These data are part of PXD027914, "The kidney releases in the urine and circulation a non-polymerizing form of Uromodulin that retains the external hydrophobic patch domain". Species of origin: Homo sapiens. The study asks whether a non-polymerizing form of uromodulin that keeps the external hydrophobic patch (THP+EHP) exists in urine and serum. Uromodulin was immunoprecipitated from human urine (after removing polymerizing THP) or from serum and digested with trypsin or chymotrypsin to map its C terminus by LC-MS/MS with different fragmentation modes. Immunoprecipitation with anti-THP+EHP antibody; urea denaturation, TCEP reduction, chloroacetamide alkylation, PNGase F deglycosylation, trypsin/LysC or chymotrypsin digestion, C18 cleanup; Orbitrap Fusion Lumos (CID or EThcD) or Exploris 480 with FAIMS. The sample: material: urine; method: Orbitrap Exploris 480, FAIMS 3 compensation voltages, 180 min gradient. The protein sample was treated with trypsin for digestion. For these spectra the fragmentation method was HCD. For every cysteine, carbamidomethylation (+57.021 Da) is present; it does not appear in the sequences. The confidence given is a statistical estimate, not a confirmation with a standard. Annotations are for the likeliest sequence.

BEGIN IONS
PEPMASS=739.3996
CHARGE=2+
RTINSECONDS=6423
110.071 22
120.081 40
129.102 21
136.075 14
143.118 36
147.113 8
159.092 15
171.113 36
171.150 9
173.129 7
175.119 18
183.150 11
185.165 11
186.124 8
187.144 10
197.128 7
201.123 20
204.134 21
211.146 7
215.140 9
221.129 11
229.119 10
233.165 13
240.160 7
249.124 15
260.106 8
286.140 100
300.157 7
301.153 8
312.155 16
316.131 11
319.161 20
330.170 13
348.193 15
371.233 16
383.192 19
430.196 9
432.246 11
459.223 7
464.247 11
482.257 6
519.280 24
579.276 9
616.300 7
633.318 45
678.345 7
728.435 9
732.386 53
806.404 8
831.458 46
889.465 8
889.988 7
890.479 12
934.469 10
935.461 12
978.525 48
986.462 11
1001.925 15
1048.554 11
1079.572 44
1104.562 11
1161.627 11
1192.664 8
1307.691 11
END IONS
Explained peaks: b3 at 286.140; y7 at 732.386; y9 at 978.525; y8 at 831.458; y6 at 633.318; y10 at 1079.572; imm F at 120.081; b2 at 171.113; a2 at 143.118; y5 at 519.280; y1-H2O at 129.102; y2 at 204.134; internal-SL at 201.123; y3 at 319.161; internal-TF at 249.124; internal-TFV at 348.193; y4 at 432.246; y12 at 1307.691; internal-TF-CO at 221.129; internal-N(deam)L at 229.119; internal-LT-CO at 187.144; internal-NSLD at 430.196; internal-LT at 215.140; y1 at 147.113; y11 at 1192.664; y3-H2O at 301.153; y2-H2O at 186.124; y6-NH3 at 616.300; internal-AN(deam)L at 300.157; internal-SL-CO at 173.129; internal-LT-H2O at 197.128; b5-H2O at 482.257
First choice: VAN(deam)LTFVVNSLDGK - confident, 99%
PTMs: deamidation on N3
Formula: C66H108N16O22
Theoretical neutral mass: 1476.7824 Da
Mass error: +1.5 ppm
Matched intensity: 66%
Bond coverage: 12 of 13
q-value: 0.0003
From protein: Fibroleukin (FGL2, Q14314)
Taxon: Homo sapiens
Observed mass: 1476.785 Da
Stretches of unproven order: V1-A2